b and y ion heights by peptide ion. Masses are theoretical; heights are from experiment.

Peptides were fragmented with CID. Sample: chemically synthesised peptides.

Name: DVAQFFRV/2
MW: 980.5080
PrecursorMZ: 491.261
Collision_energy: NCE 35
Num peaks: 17
215.103 47 b2
274.187 27 y2
284.666 2 y4²⁺
286.140 19 b3
348.695 9 y5²⁺
384.214 46 y6²⁺
414.198 36 b4
421.256 38 y3
432.722 100 b7²⁺
433.748 13 y7²⁺
561.267 60 b5
568.324 46 y4
696.383 31 y5
708.335 18 b6
767.420 76 y6
864.436 15 b7
866.488 3 y7

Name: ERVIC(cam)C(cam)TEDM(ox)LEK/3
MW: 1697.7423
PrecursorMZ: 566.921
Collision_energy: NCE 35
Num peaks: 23
276.155 7 y2
329.671 10 b5²⁺
389.239 7 y3
390.676 14 y6²⁺
409.686 14 b6²⁺
441.200 10 y7²⁺
460.210 31 b7²⁺
498.303 17 b4
521.215 17 y8²⁺
524.731 86 b8²⁺
536.275 14 y4
582.245 3 b9²⁺
601.230 28 y9²⁺
651.302 48 y5
655.762 10 b10²⁺
657.772 10 y10²⁺
658.334 14 b5
712.304 24 b11²⁺
776.826 100 b12²⁺
780.344 45 y6
818.365 10 b6
881.392 28 y7
1041.423 7 y8

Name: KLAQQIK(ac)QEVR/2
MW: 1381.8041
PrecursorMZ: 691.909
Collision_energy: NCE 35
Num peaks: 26
242.186 4 b2
274.187 21 y2
285.174 2 b5²⁺
313.223 5 b3
403.230 10 y3
426.769 2 b7²⁺
441.282 7 b4
471.772 2 y7²⁺
531.289 22 y4
535.801 10 y8²⁺
555.319 4 b9²⁺
569.341 5 b5
571.320 6 y9²⁺
604.854 3 b10²⁺
627.862 14 y10²⁺
682.425 100 b6
701.394 38 y5
814.478 36 y6
852.530 12 b7
942.537 37 y7
980.589 6 b8
1070.595 27 y8
1109.631 26 b9
1141.632 51 y9
1208.700 10 b10
1254.716 28 y10

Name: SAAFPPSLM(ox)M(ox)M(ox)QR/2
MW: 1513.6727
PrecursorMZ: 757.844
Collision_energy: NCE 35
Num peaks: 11
230.114 2 b3
377.182 4 b4
474.235 2 b5
569.756 100 y9²⁺
597.248 1 y4
643.291 13 y10²⁺
658.320 2 b7
678.809 4 y11²⁺
714.328 3 y12²⁺
1041.453 6 y8
1138.505 30 y9

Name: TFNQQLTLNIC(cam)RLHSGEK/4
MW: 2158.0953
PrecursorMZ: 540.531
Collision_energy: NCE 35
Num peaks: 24
249.123 8 b2
333.177 3 y3
335.680 3 y6²⁺
405.208 2 y10³⁺
413.730 2 y7²⁺
442.903 2 y11³⁺
476.586 5 y12³⁺
491.225 2 b4
493.745 5 y8²⁺
514.280 4 y13³⁺
550.287 4 y9²⁺
557.268 1 y5
599.653 4 y15³⁺
607.309 9 y10²⁺
619.283 7 b5
637.667 100 y16³⁺
663.851 16 y11²⁺
671.671 3 b17³⁺
686.690 5 y17³⁺
714.375 27 y12²⁺
732.367 2 b6
770.917 9 y13²⁺
826.453 3 y7
834.946 10 y14²⁺

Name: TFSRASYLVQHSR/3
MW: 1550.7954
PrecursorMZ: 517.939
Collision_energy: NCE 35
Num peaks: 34
175.119 7 y1
200.109 6 y3²⁺
246.632 3 b4²⁺
249.123 9 b2
262.151 18 y2
264.138 5 y4²⁺
282.150 1 b5²⁺
313.672 23 y5²⁺
325.666 2 b6²⁺
336.155 2 b3
370.214 11 y6²⁺
399.210 75 y3
407.198 6 b7²⁺
451.746 3 y7²⁺
463.740 11 b8²⁺
492.257 9 b4
495.262 8 y8²⁺
513.274 1 b9²⁺
527.268 100 y4
530.780 2 y9²⁺
563.294 4 b5
577.304 2 b10²⁺
608.831 4 y10²⁺
626.337 72 y5
645.833 12 b11²⁺
650.326 12 b6
652.347 77 y11²⁺
689.349 8 b12²⁺
725.881 8 y12²⁺
739.421 11 y6
813.389 47 b7
926.473 59 b8
1025.542 16 b9
1153.600 6 b10

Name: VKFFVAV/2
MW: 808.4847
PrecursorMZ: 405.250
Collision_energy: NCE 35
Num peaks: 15
118.086 9 y1
189.123 30 y2
228.171 37 b2
261.657 1 b4²⁺
288.192 14 y3
311.192 2 b5²⁺
346.710 21 b6²⁺
355.715 4 y6²⁺
375.239 5 b3
435.260 3 y4
522.307 13 b4
582.329 64 y5
621.376 48 b5
692.413 100 b6
710.424 10 y6

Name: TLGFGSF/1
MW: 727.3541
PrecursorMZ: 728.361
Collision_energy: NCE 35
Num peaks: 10
215.139 5 b2
253.118 7 y2
272.160 9 b3
310.140 10 y3
419.229 30 b4
457.208 26 y4
476.250 17 b5
514.230 100 y5
563.282 35 b6
627.314 4 y6